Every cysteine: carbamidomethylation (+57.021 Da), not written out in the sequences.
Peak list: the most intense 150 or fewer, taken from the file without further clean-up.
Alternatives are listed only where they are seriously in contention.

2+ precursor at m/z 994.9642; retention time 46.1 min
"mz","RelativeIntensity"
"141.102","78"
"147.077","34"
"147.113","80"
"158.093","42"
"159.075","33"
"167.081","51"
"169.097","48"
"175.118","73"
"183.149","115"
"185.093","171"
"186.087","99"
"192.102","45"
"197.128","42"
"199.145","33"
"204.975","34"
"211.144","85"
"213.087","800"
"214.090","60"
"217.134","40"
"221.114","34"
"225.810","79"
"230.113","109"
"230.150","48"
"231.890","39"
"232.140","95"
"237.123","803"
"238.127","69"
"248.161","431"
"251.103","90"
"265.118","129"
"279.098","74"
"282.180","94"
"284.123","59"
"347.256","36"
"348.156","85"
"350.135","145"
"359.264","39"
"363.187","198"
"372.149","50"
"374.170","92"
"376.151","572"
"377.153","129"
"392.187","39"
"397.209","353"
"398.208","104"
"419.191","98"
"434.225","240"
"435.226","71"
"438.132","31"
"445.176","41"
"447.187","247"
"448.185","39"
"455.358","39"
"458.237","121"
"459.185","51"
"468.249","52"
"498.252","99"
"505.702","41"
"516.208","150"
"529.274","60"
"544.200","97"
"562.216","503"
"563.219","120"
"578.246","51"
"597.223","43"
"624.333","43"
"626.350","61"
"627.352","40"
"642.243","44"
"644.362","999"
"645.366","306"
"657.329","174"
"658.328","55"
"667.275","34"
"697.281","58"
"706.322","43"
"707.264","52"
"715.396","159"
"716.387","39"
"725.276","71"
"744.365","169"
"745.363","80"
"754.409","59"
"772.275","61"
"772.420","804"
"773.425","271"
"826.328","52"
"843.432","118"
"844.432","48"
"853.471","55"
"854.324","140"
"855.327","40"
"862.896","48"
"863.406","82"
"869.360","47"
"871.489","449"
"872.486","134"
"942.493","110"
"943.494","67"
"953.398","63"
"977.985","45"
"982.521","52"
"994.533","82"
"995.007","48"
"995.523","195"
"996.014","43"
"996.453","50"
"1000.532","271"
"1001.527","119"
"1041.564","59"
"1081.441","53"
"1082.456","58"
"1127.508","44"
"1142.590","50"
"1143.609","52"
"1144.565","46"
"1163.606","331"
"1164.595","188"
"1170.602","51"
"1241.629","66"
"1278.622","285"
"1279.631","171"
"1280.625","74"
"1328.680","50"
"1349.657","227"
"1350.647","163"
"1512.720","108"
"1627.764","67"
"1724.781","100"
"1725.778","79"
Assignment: TYPDYADYEVGAPIADTK - very strong
Molecular formula: C90H129N19O32
Monoisotopic mass: 1987.9051 Da
Precursor error: +4.4 ppm
Share of listed intensity explained: 68%
Bond coverage: 15 of 17
Precursor neutral mass: 1987.914 Da
Fragment ions: 141.102 (internal-AP-28) | 147.113 (y1) | 169.097 (internal-AP) | 183.149 (internal-PI-28) | 185.093 (internal-PD-28) | 211.144 (internal-PI) | 213.087 (internal-PD) | 214.090 (internal-PD 13C) | 230.150 (y2-18) | 237.123 (a2) | 238.127 (a2 13C) | 248.161 (y2) | 251.103 (internal-DY-28) | 265.118 (b2) | 279.098 (internal-DY) | 282.180 (internal-API) | 350.135 (internal-DYA) | 363.187 (y3) | 376.151 (internal-YPD) | 377.153 (internal-YPD 13C) | 397.209 (internal-PIAD) | 398.208 (internal-PIAD 13C) | 434.225 (y4) | 435.226 (y4 13C) | 447.187 (internal-PDYA) | 459.185 (b4-18) | 498.252 (internal-PIADT) | 562.216 (internal-PDYAD) | 563.219 (internal-PDYAD 13C) | 626.350 (y6-18) | 627.352 (y6-18 13C) | 644.362 (y6) | 645.366 (y6 13C) | 715.396 (y7) | 725.276 (internal-PDYADY) | 754.409 (y8-18) | 772.420 (y8) | 773.425 (y8 13C) | 826.328 (b7) | 853.471 (y9-18) | 862.896 (y16(2+)) | 871.489 (y9) | 872.486 (y9 13C) | 982.521 (y10-18) | 1000.532 (y10) | 1001.527 (y10 13C) | 1163.606 (y11) | 1278.622 (y12) | 1279.631 (y12 13C) | 1280.625 (y12 13C2) | 1349.657 (y13) | 1512.720 (y14) | 1627.764 (y15)

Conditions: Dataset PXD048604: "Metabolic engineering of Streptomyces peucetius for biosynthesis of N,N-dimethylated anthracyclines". The sample analysed here came from Streptomyces peucetius subsp. caesius. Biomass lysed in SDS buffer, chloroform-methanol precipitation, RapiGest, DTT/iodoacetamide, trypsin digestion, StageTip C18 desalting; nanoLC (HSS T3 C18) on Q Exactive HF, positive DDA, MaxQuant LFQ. The peptides result from digestion with trypsin. Setup: Q Exactive HF, HCD.